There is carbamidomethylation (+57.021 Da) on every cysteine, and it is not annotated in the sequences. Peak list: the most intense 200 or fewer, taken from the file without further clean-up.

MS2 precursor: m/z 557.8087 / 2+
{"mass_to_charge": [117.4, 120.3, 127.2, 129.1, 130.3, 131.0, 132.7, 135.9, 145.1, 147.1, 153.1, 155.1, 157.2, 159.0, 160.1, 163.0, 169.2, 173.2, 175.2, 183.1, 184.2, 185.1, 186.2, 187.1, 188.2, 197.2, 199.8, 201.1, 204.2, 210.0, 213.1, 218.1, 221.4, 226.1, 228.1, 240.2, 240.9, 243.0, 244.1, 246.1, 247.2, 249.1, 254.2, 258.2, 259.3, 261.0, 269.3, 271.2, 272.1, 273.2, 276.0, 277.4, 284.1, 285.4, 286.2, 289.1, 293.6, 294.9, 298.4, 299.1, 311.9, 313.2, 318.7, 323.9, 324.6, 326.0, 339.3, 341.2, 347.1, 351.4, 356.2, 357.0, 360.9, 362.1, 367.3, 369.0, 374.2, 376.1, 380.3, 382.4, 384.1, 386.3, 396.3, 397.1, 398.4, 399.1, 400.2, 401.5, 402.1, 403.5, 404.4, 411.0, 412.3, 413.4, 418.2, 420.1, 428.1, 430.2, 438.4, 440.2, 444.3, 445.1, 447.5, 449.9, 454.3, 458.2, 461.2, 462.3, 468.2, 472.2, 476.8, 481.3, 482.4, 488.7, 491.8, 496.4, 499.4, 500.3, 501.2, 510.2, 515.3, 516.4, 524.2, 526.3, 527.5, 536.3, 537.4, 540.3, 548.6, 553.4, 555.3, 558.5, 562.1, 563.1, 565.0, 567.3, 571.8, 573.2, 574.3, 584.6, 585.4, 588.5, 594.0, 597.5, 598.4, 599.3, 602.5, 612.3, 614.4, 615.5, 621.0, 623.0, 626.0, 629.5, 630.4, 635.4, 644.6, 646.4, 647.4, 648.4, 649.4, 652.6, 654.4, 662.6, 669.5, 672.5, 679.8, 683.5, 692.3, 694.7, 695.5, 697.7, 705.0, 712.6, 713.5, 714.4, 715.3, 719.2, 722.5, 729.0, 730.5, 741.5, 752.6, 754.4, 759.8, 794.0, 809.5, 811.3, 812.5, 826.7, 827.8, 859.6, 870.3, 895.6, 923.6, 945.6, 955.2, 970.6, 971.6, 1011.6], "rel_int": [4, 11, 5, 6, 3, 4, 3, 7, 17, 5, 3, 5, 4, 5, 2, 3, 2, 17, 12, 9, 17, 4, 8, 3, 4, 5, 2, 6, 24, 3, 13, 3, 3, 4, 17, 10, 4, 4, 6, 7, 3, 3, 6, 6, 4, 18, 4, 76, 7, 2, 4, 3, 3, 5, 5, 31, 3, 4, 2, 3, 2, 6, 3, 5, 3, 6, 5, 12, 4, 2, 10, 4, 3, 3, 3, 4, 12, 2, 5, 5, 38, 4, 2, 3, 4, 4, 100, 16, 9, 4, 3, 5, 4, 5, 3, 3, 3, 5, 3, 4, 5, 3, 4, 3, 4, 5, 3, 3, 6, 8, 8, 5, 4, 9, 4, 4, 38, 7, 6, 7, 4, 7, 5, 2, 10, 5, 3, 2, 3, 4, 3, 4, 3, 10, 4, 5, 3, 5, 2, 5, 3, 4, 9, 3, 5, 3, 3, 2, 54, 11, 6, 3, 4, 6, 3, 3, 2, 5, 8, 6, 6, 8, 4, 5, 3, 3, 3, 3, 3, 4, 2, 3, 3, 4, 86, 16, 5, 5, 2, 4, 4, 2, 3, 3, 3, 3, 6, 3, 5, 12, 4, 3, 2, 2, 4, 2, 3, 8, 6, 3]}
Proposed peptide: [+43.0058]-TGSIVDVPVGK
Conf.: fairly high
Mods: carbamylation on the N-terminus; Formula: C48H83N13O17; Error: -0.1 ppm; Share of listed intensity explained: 42%; Backbone bonds with an ion: 9 of 10; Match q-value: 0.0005; Protein: ATP synthase subunit alpha (atpA, A9W2R3); Organism: Methylorubrum extorquens; Precursor neutral mass: 1113.603 Da; Residues whose order the peaks leave open: G2-S3
Identified fragments:
147.1 → y1
204.2 → y2
400.2 → y4
499.4 → y5
614.4 → y6
713.5 → y7
970.6 → y10
145.1 → b1
289.1 → b3
402.1 → b4
812.5 → b8
186.2 → y2-H2O
476.8 → y10-H2O^2
184.2 → b2-H2O
271.2 → b3-H2O
384.1 → b4-H2O
261.0 → a3
374.2 → a4
500.3 → y5 M+1
615.5 → y6 M+1
714.4 → y7 M+1
971.6 → y10 M+1

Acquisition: The sample comes from Methylorubrum extorquens PA1. Sample conditions: strain: PA1; material: bacterial cells. The digest was prepared with trypsin. The instrument was Orbitrap Fusion, and the fragmentation method was HCD. MS2 resolution: low (0.5 m/z tolerance).